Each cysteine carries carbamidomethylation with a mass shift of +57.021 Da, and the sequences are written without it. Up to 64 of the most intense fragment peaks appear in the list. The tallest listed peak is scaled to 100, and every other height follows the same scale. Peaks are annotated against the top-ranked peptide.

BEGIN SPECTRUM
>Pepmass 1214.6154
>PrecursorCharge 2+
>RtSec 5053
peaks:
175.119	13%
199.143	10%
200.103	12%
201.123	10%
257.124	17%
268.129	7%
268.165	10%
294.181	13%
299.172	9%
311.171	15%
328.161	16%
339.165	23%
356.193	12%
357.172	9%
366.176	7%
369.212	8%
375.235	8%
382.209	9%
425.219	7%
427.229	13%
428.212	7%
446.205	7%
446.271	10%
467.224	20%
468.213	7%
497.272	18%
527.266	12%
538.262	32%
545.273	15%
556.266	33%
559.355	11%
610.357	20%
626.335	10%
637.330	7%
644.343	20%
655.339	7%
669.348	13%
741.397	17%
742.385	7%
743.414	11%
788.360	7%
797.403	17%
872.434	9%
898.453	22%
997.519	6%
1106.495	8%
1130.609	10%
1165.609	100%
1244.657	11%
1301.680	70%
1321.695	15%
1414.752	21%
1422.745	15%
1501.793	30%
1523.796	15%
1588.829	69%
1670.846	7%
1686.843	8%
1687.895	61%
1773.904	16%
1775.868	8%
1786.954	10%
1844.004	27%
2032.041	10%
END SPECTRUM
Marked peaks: 294.181 is y2 +FK, 425.219 is y3 +M, 669.348 is y5 +IM, 797.403 is y7 +GA, 898.453 is y8 +T, 997.519 is y9 +V, 1165.609 is y11 +PA, 1321.695 is y13 +GV, 1422.745 is y14 +T, 1523.796 is y15 +T, 1686.843 is y16 +Y, 1773.904 is y17 +S, 357.172 is b4, 556.266 is b6 +QA, 655.339 is b7 +V, 268.129 is b3-18, 339.165 is b4-18, 467.224 is b5-18, 468.213 is b5-17, 538.262 is b6-18, 637.330 is b7-18, 1670.846 is b18-18, 201.123 is a2, 257.124 is internal GAQ, 268.165 is internal VPA, 299.172 is internal QAV, 328.161 is internal GAQA, 356.193 is internal VGAQ, 369.212 is internal PAVT, 497.272 is internal PAVTGA
Likeliest peptide: EVGAQAVSYTTGVPAVTGAIMMFK, very high, 99%
PTMs: none | Chemical formula: C108H174N26O33S2 | Theoretical neutral mass: 2427.2178 Da | Precursor error: -0.6 ppm | Explained intensity: 46% | Bonds covered: 14 of 23

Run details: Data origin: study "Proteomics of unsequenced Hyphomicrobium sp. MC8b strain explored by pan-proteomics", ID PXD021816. Sample: Hyphomicrobium sp. MC8b. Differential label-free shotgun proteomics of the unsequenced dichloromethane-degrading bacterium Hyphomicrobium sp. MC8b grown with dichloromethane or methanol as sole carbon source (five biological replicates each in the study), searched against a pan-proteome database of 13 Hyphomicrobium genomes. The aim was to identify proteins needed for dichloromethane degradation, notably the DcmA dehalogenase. Sample details: strain: MC8b; material: cells; medium: mineral minimal medium; time: exponential phase; genome: PRJEB40967. Cleaved with trypsin. Acquisition was done on Q Exactive HF.